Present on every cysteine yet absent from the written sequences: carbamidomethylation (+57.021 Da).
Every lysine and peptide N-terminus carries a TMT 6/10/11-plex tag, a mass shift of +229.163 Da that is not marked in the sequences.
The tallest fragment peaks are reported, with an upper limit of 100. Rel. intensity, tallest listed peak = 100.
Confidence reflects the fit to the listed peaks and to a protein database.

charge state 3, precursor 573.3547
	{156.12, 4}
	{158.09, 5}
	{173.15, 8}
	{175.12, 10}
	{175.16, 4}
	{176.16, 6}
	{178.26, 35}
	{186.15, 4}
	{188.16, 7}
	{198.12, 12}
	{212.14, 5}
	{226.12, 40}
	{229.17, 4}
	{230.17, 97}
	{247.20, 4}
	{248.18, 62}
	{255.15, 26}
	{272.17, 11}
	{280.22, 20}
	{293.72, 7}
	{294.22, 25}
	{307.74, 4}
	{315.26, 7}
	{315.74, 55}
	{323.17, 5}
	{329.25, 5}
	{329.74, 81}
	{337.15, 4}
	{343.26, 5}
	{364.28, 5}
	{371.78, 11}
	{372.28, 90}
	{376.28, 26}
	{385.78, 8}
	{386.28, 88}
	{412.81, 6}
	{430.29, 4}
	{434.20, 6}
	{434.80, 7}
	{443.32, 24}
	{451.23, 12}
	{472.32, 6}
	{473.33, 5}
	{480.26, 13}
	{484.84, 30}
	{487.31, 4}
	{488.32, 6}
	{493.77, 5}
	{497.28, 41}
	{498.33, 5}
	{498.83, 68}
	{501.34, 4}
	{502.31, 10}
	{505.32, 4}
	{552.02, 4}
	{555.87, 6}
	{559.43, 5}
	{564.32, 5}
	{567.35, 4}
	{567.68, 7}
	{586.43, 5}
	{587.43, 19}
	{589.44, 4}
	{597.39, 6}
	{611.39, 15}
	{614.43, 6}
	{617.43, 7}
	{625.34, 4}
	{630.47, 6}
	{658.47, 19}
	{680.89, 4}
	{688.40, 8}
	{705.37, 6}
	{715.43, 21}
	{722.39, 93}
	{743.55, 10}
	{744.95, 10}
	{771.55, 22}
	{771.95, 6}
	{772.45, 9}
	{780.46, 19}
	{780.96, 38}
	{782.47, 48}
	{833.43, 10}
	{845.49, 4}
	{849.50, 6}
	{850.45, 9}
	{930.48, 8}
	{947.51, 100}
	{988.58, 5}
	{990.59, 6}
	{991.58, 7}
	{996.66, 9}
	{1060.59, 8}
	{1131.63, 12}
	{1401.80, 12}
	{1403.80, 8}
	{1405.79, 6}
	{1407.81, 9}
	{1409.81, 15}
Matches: {"KALPQPQPQPR": 0.99}
Chemical formula: C72[13C]8H134N20[15N]2O19
Calculated mass: 1717.0405 Da
Mass error: +1.0 ppm
Explained intensity: 54%
Cleavages seen: 9 of 10
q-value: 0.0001
Order not shown by the fragments: P8-Q9
Ions assigned: {"y1-NH3": 158.09, "y1": 175.12, "int(PQ-CO)": 198.12, "int(PQ)": 226.12, "tag ion": 230.17, "y2-NH3": 255.15, "y2": 272.17, "b1++": 294.22, "int(PQP)": 323.17, "b2++": 329.74, "b3++": 386.28, "b4++": 434.80, "int(PQPQ)": 451.23, "y4-NH3": 480.26, "y4": 497.28, "b5++": 498.83, "a1": 559.43, "precursor-H2O+++": 567.35, "precursor-NH3+++": 567.68, "b1": 587.43, "b7++": 611.39, "y5": 625.34, "a2": 630.47, "b2": 658.47, "y6-NH3": 705.37, "b9-NH3++": 715.43, "y6": 722.39, "a3": 743.55, "b3": 771.55, "y7-NH3": 833.43, "y7": 850.45, "y8-NH3": 930.48, "y8": 947.51, "b5": 996.66, "y9": 1060.59, "y10": 1131.63}

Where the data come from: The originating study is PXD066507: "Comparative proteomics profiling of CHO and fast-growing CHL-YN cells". The material is from Cricetulus griseus. Digestion protease: trypsin. Fragmentation: HCD; instrument: Orbitrap Fusion Lumos.